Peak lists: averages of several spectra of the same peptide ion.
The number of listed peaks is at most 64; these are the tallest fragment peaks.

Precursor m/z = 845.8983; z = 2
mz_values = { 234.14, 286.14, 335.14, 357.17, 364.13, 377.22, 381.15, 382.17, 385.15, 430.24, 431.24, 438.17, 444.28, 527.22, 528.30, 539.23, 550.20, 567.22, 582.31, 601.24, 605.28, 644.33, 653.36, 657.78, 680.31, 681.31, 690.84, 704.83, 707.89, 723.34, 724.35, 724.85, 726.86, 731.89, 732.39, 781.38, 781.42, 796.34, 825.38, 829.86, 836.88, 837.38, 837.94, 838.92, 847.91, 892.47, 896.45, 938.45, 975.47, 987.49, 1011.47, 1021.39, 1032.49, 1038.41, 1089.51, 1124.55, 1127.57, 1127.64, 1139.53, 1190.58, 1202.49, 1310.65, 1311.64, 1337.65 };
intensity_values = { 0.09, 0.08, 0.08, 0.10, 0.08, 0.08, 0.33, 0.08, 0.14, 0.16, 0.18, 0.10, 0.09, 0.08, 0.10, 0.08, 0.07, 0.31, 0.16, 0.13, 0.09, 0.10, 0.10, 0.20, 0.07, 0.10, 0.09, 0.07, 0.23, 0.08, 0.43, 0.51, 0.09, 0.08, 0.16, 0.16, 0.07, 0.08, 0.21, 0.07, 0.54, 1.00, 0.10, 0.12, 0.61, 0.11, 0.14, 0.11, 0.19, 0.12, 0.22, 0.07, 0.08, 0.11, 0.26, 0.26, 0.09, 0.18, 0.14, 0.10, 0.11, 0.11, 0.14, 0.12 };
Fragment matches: 377.22: y3, 653.36: y5, 781.42: y7, 896.45: y8, 1011.47: y9, 1124.55: y10, 1310.65: y11, 724.35: y12²⁺, 781.38: y13²⁺, 381.15: b3, 567.22: b4, 680.31: b5, 1038.41: b9, 601.24: b10²⁺, 657.78: b11²⁺, 364.13: b3-NH3, 550.20: b4-NH3, 1021.39: b9-NH3, 539.23: a4, 836.88: parent-H2O²⁺, 837.38: parent-NH3²⁺, 724.85: y12²⁺ isotope, 1311.64: y11 isotope
First choice: ENHWLDDGAYLMVK (prob. 99%)
Modifications: none
Formula: C76H111N19O23S
Calculated mass: 1689.7821 Da
Matched intensity: 50%
Backbone bonds with an ion: 10 of 13
Order taken from the database: G8-A9, M12-K14

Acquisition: organism=Zea mays. Fragmentation type: CID.